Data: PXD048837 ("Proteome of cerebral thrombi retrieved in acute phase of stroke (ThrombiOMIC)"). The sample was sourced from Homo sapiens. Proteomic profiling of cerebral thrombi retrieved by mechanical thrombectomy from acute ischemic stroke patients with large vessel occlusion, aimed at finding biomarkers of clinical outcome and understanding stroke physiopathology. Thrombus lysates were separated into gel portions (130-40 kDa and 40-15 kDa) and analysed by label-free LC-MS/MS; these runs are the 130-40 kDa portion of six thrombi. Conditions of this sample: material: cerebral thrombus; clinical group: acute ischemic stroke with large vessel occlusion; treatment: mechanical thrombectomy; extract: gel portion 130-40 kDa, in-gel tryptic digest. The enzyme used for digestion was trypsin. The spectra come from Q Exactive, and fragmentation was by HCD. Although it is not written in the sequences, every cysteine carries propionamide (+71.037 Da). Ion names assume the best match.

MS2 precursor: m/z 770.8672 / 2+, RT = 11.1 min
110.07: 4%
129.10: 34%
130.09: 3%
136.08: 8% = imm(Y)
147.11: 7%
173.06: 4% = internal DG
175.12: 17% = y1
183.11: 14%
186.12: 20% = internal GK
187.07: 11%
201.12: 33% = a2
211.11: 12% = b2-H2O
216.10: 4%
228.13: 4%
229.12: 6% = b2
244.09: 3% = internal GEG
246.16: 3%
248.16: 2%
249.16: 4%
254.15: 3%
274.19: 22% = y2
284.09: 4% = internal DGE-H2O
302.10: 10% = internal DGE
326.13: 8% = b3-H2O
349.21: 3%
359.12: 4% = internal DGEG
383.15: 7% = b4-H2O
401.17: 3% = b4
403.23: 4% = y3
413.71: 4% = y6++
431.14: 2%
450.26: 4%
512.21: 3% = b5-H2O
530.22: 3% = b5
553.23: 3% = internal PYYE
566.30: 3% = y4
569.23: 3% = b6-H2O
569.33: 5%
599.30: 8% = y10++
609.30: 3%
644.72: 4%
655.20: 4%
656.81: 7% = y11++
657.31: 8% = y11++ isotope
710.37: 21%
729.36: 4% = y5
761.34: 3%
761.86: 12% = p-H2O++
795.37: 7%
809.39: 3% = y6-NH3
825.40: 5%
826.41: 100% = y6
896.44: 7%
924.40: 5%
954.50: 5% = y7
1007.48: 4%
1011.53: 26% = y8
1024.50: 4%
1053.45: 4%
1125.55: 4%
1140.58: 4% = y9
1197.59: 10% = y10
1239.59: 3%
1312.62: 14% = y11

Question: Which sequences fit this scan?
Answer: EVDGEGKPYYEVR (secure, 99%)
Probably mixed in: ADINTQADPYTTTK/2 at m/z 769.87, with y1 = 147.11, b2 = 187.07, y2 = 248.16, y3 = 349.21, y4 = 450.26, y6 = 710.37, y7 = 825.40, y8 = 896.44, y9 = 1024.50, y10 = 1125.55, y11 = 1239.59